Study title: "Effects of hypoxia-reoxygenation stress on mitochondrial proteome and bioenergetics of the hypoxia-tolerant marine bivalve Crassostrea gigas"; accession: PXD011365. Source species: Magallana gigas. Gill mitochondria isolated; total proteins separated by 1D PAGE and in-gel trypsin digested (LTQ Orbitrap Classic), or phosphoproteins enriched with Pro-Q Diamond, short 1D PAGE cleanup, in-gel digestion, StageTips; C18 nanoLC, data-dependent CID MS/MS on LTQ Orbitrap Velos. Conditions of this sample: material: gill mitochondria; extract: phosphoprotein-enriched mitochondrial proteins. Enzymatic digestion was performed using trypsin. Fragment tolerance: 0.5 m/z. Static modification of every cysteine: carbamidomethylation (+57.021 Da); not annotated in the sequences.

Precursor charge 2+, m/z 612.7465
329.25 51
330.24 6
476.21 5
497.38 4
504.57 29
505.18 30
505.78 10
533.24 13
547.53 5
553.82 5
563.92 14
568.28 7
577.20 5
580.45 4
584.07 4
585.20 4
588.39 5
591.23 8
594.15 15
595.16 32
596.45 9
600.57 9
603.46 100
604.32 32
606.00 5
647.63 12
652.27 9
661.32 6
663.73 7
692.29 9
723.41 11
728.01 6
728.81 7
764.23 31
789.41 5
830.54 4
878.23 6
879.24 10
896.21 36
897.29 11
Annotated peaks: 329.25: y3 | 476.21: y4 | 533.24: y5 | 661.32: y6 | 789.41: y7 | 563.92: b4 | 692.29: b5 | 896.21: b7 | 878.23: b7-H2O | 879.24: b7-NH3 | 603.46: prec-H2O²⁺ | 897.29: b7 13C
Plausible peptides: {"CDCQQGFPGR": "99%"}
Mods: only the fixed ones; Chemical formula: C48H73N17O17S2; Calculated monoisotopic mass: 1223.4812 Da; Bonds covered: 5 of 9; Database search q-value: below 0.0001; Protein match: Protocadherin Fat 1 (CGI_10004626, K1RVL5); Position in protein: 141-150; Taxon: Magallana gigas; Precursor neutral mass: 1223.478 Da; Order taken from the database: C1-C3, P8-R10